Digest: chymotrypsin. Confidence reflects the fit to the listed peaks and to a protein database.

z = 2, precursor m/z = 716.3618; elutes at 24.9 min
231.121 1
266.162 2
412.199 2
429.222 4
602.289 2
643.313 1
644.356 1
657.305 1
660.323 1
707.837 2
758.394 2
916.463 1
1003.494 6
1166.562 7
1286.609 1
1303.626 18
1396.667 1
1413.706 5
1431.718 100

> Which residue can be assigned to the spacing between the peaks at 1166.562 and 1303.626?
They sit 137.064 apart, and that matches histidine (H) (residue mass 137.059).

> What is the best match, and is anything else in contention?
#1 KHYSSANQRMPL	confident

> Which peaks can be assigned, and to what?
ion	m/z
y5+	644.356
y6+	758.394
y8+	916.463
y9+	1003.494
y10+	1166.562
y11+	1303.626
b2+	266.162
b3+	429.222
b10++	602.289
y11-NH3+	1286.609
y11-H2O++	643.313
b3-NH3+	412.199
b6-NH3+	657.305
p-NH3++	707.837
p+	1431.718

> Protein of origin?
Shaggy-related protein kinase eta (ASK7, Q39011), residues 127 to 138 (other genes whose proteins hold it: 3).